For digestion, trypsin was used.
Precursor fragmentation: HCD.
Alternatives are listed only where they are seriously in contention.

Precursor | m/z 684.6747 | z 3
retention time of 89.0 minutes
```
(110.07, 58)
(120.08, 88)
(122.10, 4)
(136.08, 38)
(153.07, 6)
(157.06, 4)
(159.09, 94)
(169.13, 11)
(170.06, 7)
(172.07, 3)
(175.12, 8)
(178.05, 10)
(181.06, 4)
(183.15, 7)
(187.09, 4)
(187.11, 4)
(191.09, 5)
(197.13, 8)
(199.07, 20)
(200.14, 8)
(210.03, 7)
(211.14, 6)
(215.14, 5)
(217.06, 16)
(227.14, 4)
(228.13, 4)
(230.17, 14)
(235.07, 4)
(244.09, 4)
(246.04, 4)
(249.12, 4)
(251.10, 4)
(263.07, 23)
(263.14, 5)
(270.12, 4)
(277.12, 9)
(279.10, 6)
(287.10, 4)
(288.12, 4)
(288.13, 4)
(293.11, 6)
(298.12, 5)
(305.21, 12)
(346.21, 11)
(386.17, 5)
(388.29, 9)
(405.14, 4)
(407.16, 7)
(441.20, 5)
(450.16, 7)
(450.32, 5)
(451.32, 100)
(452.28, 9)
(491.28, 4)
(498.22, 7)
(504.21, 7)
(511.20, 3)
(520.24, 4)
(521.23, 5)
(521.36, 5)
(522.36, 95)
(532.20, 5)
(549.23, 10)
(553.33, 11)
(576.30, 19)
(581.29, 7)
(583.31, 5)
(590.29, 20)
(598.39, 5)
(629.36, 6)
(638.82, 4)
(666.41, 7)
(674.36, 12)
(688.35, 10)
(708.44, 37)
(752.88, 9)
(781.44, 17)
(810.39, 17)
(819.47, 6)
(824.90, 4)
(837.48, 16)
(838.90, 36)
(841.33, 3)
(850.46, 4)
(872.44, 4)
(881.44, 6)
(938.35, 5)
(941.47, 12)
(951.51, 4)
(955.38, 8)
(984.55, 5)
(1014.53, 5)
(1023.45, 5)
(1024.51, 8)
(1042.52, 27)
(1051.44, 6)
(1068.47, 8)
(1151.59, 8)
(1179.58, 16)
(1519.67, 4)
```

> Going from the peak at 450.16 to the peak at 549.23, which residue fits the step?
With a residue mass of 99.07, valine (V) matches the gap of 99.07.

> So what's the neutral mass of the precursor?
2051.002 Da. Working: subtract the proton mass 1.00728 from the m/z, then multiply by 3.

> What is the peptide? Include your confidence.
YDGNVYENLFEWAK(+304.21)
Confidence: very strong, 99%

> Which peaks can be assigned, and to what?
  120.08 imm(F)
  136.08 imm(Y)
  159.09 imm(W)
  172.07 int. GN
  200.14 int. NL-CO
  228.13 int. NL
  244.09 int. EN
  249.12 int. FE-CO
  251.10 a2
  263.14 int. VY
  277.12 int. FE
  279.10 b2
  287.10 int. DGN
  293.11 int. YE
  305.21 cleaved tag
  346.21 y3-NH3^2+
  386.17 int. DGNV
  407.16 int. YEN
  450.16 b4
  451.32 y1
  520.24 int. YENL
  521.23 a5
  522.36 y2
  532.20 b5-NH3
  549.23 b5
  708.44 y3
  819.47 y4-H2O
  837.48 y4
  841.33 b7
  938.35 b8-NH3
  955.38 b8
  984.55 y5
  1051.44 b9-NH3
  1068.47 b9

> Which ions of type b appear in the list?
b2, b4, b5, b7, b8 and b9.

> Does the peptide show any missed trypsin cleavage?
No.

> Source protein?
Peroxisomal acyl-coenzyme A oxidase 1 (Acox1, Q9R0H0, Mus musculus), residues 624 to 637 (shared; other genes: 1).

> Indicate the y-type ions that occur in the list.
y1, y2, y3, y4 and y5.